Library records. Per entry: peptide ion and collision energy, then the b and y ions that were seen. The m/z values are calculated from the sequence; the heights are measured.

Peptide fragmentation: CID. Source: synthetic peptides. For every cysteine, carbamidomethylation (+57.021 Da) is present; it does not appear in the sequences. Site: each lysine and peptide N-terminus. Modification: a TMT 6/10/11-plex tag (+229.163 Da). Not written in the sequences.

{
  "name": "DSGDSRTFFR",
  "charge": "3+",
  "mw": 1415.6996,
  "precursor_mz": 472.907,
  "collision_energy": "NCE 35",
  "mz": [407.222,604.278,536.762,570.303,621.801,345.197,548.267,424.209,175.119,464.735,489.251,322.187,363.706,432.229,691.310],
  "RelativeIntensity": [100,41,16,8,8,7,5,4,3,2,2,1,1,1,1],
  "ion": ["y6++","b4","y9++","y4","b9++","b1","b8++","b6++","y1","y7++","b3","y2","y5++","b2","b5"]
}

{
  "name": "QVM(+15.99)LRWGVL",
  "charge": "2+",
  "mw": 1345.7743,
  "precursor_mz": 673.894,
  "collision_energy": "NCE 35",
  "mz": [608.347,358.229,437.263,457.297,989.560,558.813,890.492,630.372,604.333,743.456,717.417,873.518,474.271,530.302,231.170,1116.619,315.690,445.749,1059.597,372.232],
  "RelativeIntensity": [100,60,44,39,38,24,20,19,18,18,12,10,8,7,4,4,2,2,2,1],
  "ion": ["b8++","b1","b5++","b2","y8","b7++","y7","y5","b3","y6","b4","b5","y4","b6++","y2","b7","y5++","y7++","b6","y6++"]
}

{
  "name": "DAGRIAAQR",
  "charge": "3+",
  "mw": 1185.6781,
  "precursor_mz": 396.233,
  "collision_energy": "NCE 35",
  "mz": [421.751,345.197,506.790,315.182,442.761,445.252,374.215,558.336,175.119,407.243,473.256,357.722,386.233,416.234,303.178,371.724],
  "RelativeIntensity": [100,39,22,19,17,16,14,14,10,7,6,4,4,4,3,3],
  "ion": ["y8++","b1","b8++","b4++","b7++","y4","y3","y5","y1","b6++","b3","y6++","y7++","b2","y2","b5++"]
}

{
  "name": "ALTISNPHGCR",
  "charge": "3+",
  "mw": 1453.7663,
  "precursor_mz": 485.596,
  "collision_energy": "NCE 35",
  "mz": [626.283,313.645,392.171,515.339,470.725,829.498,414.291,529.230,628.423,265.119,715.455,640.835,532.309,175.119,740.326,827.358,370.666,560.819,301.207,335.150,521.248,940.442],
  "RelativeIntensity": [100,85,85,68,63,62,48,46,43,33,31,28,23,19,11,11,10,9,4,4,3,1],
  "ion": ["y5","y5++","y3","b3","y8++","b6","b2","y4","b4","y4++","b5","b10++","b8++","y1","y6","y7","y6++","b9++","b1","y2","y9++","y8"]
}